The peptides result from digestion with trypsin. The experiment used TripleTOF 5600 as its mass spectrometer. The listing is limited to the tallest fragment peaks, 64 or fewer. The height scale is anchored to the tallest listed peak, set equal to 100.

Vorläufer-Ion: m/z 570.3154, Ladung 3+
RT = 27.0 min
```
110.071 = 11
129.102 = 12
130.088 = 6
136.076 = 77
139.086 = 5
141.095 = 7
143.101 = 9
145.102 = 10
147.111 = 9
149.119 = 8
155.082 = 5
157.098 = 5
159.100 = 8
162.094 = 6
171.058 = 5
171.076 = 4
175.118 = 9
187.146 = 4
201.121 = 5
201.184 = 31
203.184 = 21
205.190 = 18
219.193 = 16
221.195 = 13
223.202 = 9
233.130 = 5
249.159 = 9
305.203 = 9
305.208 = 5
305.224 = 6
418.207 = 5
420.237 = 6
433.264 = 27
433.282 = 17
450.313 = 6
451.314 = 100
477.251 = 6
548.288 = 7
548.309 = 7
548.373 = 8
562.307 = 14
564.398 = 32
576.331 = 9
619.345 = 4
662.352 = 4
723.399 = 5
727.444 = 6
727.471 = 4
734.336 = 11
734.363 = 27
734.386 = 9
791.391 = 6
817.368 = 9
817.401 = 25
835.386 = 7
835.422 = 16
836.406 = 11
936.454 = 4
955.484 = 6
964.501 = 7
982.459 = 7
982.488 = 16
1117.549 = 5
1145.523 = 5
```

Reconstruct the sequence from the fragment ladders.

Neutral precursor mass: 1707.924 Da, from m/z 570.3154 at charge 3+.

y ladder from the C-terminus, baseline water + proton = 19.018:
y1 451.314: +432.296 = K(+304.21)
y2 564.398: +113.084 = L/I
y3 727.471: +163.073 = Y
Subtract the last y ion from the whole peptide (MH+): 981.46 = a gap that this step does not resolve

b ladder as read from the N-terminus, with a proton (1.007) as the base:
b1 433.264: +432.257 = Q with the terminal +304.21
b2 562.307: +129.043 = E
b3 619.345: +57.038 = G
b4 734.363: +115.018 = D
b5 835.422: +101.059 = T
b6 982.488: +147.066 = F
From the last b ion up to MH+ less water: 708.43 = a gap that this step does not resolve

Match = [iTRAQ8plex]-QEGDTFYIK[iTRAQ8plex], mass (calc.) = 1707.929 Da. The steps do not tell L from I, so the letters chosen there are not shown by the ladders.

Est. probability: 99%
Interpreted peaks:
| m/z | ion |
|---|---|
| 136.08 | imm Y |
| 433.26 | b1 |
| 451.31 | y1 |
| 562.31 | b2 |
| 564.40 | y2 |
| 619.35 | b3 |
| 727.47 | y3 |
| 734.36 | b4 |
| 817.40 | b5-H2O |
| 835.42 | b5 |
| 982.49 | b6 |
| 1117.55 | a7 |
| 1145.52 | b7 |